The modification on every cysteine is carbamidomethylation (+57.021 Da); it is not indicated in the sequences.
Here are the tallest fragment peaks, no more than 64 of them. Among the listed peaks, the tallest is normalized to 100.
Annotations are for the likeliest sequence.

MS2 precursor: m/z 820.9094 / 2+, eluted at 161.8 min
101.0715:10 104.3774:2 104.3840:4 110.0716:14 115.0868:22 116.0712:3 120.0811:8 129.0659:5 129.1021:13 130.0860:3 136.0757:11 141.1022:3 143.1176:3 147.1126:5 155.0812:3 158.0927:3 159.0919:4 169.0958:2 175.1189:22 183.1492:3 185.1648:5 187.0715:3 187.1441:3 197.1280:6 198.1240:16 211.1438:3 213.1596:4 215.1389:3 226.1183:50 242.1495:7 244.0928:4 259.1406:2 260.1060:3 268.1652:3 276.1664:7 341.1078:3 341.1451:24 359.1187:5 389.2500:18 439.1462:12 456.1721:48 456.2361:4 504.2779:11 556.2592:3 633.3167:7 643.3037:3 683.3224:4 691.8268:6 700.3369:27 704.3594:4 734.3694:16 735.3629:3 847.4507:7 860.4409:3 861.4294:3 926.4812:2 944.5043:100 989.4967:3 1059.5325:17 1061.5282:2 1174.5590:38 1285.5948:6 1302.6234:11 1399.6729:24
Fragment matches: 175.1189 [y1 +R]; 276.1664 [y2 +T]; 389.2500 [y3 +I]; 504.2779 [y4 +D]; 633.3167 [y5 +E]; 734.3694 [y6 +T]; 847.4507 [y7 +L]; 944.5043 [y8 +P]; 1059.5325 [y9 +D]; 1174.5590 [y10 +D]; 1302.6234 [y11 +Q]; 1399.6729 [y12 +P]; 700.3369 [y12 2+]; 129.0659 [b2 +GA]; 242.1495 [b3 +L]; 158.0927 [y1-NH3]; 259.1406 [y2-NH3]; 1285.5948 [y11-NH3]; 643.3037 [y11-NH3 2+]; 691.8268 [y12-NH3 2+]; 101.0715 [a2]; 183.1492 [int(LP-CO)]; 187.1441 [int(LT-CO)]; 197.1280 [int(LT-H2O)]; 198.1240 [int(PQ-CO)]; 211.1438 [int(LP)]; 215.1389 [int(LT)]; 226.1183 [int(PQ)]; 244.0928 [int(QD)]; 341.1451 [int(PQD)]; 359.1187 [int(QDD)]; 456.1721 [int(PQDD)]; 556.2592 [int(PLTED)]
Call: GALPQDDPLTEDITR, probability 0.99
PTMs: none
Calculated mass: 1639.8053 Da
Error: -0.7 ppm
Matched intensity: 76%
Species: Bordetella bronchiseptica
Stretches of unproven order: G1-A2

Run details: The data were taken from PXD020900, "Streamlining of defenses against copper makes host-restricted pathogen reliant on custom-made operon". The sample analysed here came from Bordetella bronchiseptica. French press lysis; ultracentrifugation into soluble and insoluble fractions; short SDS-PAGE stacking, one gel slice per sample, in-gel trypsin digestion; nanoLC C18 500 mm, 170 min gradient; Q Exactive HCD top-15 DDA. Sample conditions: material: cells; medium: Stainer-Scholte medium. Proteolysis: trypsin. What were the spectra measured on? Q Exactive.